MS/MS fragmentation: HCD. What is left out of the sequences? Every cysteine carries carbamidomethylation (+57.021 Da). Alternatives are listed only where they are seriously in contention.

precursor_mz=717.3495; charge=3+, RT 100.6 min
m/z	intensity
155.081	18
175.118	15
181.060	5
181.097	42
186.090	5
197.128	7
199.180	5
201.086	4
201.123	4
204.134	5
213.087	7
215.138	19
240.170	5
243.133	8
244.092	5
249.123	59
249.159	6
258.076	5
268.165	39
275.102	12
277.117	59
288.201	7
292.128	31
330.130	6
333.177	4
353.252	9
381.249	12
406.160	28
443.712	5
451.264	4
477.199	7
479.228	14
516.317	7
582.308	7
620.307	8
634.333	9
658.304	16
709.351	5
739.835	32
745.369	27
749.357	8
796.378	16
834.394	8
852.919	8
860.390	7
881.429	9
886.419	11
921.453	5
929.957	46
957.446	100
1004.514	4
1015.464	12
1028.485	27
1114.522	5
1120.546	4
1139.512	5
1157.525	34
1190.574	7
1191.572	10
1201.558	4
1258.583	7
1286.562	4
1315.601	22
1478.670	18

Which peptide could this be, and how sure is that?
#1 YQPGLLYGGSVEHDCSVLR: 99%

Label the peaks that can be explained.
175.118 -> y1; 268.165 -> internal PGL; 275.102 -> b2-NH3; 288.201 -> y2; 292.128 -> b2; 381.249 -> internal PGLL; 443.712 -> y7^2; 620.307 -> y17^3; 634.333 -> y5; 658.304 -> y12^2; 739.835 -> y13^2; 749.357 -> y6; 796.378 -> y14^2; 852.919 -> y15^2; 881.429 -> y16^2; 886.419 -> y7; 929.957 -> y17^2; 1015.464 -> y8; 1114.522 -> y9; 1201.558 -> y10; 1258.583 -> y11; 1315.601 -> y12; 1478.670 -> y13